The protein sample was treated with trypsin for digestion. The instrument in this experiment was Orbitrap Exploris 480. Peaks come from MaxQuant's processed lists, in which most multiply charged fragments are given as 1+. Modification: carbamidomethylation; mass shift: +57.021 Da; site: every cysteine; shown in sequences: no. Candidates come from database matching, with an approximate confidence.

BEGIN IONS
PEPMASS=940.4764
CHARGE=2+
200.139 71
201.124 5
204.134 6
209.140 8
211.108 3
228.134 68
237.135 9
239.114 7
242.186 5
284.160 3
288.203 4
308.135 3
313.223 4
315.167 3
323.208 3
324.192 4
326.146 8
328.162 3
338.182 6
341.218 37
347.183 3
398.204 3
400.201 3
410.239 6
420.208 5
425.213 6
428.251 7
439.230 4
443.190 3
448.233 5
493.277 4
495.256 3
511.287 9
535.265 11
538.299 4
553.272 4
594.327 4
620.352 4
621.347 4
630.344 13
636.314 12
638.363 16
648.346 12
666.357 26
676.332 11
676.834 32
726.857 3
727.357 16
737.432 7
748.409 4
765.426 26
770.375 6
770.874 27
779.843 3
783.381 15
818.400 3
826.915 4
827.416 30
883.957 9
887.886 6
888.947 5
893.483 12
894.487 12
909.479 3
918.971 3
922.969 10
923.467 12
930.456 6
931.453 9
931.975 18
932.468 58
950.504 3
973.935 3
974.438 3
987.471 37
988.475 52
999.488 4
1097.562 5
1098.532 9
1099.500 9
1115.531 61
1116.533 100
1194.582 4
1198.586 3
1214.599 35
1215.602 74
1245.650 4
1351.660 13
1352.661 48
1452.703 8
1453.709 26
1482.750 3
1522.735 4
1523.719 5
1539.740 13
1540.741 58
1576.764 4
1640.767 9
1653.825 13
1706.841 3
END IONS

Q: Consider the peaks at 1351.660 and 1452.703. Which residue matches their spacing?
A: The step is 101.043; threonine (T) has residue mass 101.048 and matches it.

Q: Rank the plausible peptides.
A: NLLSTHVQGFFTSCLR
Assignment confidence: firm

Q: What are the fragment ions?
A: 200.139 a2+, 201.124 internal LS, 209.140 internal HV-CO, 211.108 b2-NH3+, 228.134 b2+, 237.135 internal HV, 239.114 internal TH, 288.203 y2+, 308.135 internal STH-H2O, 313.223 a3+, 323.208 b3-H2O+, 324.192 b3-NH3+, 326.146 internal STH, 338.182 internal THV, 341.218 b3+, 410.239 b4-H2O+, 425.213 internal STHV, 428.251 b4+, 439.230 internal LSTH, 448.233 y3+, 511.287 b5-H2O+, 535.265 y4+, 636.314 y5+, 638.363 a6+, 648.346 b6-H2O+, 666.357 b6+, 676.332 y11++, 726.857 y12++, 737.432 a7+, 765.426 b7+, 770.375 y13++, 783.381 y6+, 818.400 y14-NH3++, 826.915 y14++, 893.483 b8+, 894.487 b8+ iso1, 930.456 y7+, 950.504 b9+, 987.471 y8+, 1115.531 y9+, 1214.599 y10+, 1351.660 y11+, 1452.703 y12+, 1539.740 y13+

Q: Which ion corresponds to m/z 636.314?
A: For m/z 636.314, the assignment is y5+: the last 5 residues (TSCLR), charge 1+.

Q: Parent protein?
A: Serine-protein kinase ATM (ATM, Q13315), residues 1860 to 1875.

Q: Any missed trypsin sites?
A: No missed cleavages.